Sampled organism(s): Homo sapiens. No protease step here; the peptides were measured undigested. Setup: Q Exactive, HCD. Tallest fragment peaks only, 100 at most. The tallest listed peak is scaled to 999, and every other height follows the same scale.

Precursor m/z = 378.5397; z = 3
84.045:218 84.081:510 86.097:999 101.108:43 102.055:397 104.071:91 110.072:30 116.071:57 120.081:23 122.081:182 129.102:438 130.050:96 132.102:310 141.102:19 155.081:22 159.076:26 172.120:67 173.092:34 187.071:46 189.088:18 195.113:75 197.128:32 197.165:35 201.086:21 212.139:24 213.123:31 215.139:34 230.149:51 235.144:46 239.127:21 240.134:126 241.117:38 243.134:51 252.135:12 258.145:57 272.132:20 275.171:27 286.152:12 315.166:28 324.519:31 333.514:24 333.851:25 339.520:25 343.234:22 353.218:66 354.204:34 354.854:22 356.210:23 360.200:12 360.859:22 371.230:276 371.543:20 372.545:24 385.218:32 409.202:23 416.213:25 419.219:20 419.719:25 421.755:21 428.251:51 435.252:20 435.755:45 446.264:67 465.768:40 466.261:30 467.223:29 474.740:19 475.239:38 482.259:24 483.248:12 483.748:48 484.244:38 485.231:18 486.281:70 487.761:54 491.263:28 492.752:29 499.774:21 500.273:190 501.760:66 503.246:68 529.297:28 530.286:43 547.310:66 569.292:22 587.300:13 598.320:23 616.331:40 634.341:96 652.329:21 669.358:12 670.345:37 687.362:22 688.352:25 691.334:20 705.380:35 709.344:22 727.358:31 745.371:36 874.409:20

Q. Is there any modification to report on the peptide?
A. Nope.

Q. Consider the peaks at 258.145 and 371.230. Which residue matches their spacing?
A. The match is leucine or isoleucine (L/I): gap 113.085, residue mass 113.084.

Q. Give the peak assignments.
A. 84.045 is imm. E-H2O | 84.081 is imm. K-NH3 | 86.097 is imm. L/I | 101.108 is a1 | 102.055 is imm. E | 132.102 is y1 | 159.076 is internal GE-CO | 187.071 is internal GE | 189.088 is internal ST | 230.149 is a2 | 240.134 is b2-H2O | 241.117 is b2-NH3 | 243.134 is y2-H2O | 258.145 is b2 | 315.166 is internal KGE | 343.234 is a3 | 353.218 is b3-H2O | 354.204 is b3-NH3 | 371.230 is b3 | 416.213 is internal TKGE | 428.251 is y4-H2O | 446.264 is y4 | 482.259 is b4-H2O | 483.248 is b4-NH3 | 492.752 is b9-H2O 2+ | 500.273 is b4 | 501.760 is b9 2+ | 529.297 is y5-H2O | 530.286 is y5-NH3 | 547.310 is y5 | 569.292 is b5-H2O | 587.300 is b5 | 616.331 is y6-H2O | 634.341 is y6 | 670.345 is b6-H2O | 688.352 is b6 | 745.371 is y7-H2O

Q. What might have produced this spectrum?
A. KEIESTKGEL
Estimated probability: 99%
Alternative assignments: nothing close

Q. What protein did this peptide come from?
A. Protein Spindly (SPDL1, Q96EA4), residues 380 to 389.

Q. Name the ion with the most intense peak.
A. The peak at m/z 86.097 comes from imm. L/I, that is, the immonium ion of leucine or isoleucine.